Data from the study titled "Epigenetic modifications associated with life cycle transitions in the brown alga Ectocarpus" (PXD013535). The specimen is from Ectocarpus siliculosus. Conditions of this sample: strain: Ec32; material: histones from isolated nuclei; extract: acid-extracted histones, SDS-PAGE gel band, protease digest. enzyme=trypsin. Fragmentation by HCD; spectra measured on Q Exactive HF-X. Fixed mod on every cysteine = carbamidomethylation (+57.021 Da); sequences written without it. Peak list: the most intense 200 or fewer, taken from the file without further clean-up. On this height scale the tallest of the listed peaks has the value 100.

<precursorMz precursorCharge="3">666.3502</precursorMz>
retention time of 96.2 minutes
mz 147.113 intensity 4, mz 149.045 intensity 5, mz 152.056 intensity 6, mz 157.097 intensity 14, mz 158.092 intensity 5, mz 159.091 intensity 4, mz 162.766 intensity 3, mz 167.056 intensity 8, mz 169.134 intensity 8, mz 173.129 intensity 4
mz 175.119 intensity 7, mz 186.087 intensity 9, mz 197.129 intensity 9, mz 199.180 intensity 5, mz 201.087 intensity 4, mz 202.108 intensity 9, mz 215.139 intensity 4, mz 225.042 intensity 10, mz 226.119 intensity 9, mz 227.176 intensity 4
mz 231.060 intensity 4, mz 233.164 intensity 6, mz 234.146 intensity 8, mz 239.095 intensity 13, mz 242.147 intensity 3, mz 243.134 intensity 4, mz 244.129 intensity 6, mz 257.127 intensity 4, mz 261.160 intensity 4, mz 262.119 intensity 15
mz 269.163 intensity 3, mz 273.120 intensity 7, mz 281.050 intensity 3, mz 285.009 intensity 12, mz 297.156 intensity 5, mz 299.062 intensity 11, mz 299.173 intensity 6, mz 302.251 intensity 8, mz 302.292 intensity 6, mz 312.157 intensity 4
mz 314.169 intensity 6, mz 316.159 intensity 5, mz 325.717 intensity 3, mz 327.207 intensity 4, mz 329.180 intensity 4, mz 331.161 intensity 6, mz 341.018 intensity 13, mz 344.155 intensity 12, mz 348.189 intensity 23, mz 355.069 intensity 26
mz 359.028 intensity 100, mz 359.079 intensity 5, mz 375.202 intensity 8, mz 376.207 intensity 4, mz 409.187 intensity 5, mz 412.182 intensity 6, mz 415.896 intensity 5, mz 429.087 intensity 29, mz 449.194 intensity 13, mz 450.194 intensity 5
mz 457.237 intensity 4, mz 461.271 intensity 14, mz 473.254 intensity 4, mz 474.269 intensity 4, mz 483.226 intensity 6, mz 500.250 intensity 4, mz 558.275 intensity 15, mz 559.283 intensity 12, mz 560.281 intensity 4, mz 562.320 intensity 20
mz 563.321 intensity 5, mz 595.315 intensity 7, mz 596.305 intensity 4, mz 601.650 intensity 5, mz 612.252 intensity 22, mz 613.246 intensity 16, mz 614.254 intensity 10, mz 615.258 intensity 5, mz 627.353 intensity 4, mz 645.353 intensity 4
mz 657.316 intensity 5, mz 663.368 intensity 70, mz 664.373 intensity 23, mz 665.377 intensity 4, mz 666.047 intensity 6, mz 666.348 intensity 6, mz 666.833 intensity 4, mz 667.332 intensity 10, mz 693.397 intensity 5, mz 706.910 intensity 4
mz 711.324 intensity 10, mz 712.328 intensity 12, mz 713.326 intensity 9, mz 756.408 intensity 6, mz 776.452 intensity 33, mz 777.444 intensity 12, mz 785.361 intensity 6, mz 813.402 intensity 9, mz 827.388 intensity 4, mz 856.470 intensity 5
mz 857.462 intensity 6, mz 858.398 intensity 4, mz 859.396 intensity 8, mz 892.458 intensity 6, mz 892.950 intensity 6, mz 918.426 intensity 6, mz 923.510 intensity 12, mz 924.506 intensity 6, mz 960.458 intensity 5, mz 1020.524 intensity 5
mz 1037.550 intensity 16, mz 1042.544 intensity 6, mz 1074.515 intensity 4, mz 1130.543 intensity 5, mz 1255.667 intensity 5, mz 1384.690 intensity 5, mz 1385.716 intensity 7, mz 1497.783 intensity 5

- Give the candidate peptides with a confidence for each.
  GVSANAIEAFNFLTTLNSK
Est. probability: 99%

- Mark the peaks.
  y1 147.113; y2 234.146; y3 348.189; y4 461.271; y5 562.320; y6 663.368; y7 776.452; y8 923.510; y9 1037.550; y11 1255.667; y12 1384.690; y13 1497.783; b2 157.097; b3 244.129; b6 500.250; b9 813.402; b11 1074.515; y3-NH3 331.161; y6-H2O 645.353; y9-NH3 1020.524; b3-H2O 226.119; b4-H2O 297.156; b5-NH3 412.182; b6-NH3 483.226; b7-H2O 595.315; b7-NH3 596.305; precursor+++ 666.348; internal SAN 273.120; internal NAI 299.173; internal AIE 314.169; internal TLN 329.180; internal SANA 344.155; internal NFL 375.202; internal FNF 409.187; internal NFL isotope 376.207; y5 isotope 563.321; y6 isotope 664.373; y6 2nd isotope 665.377; y8 isotope 924.506

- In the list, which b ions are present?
  b2, b3, b6, b9 and b11.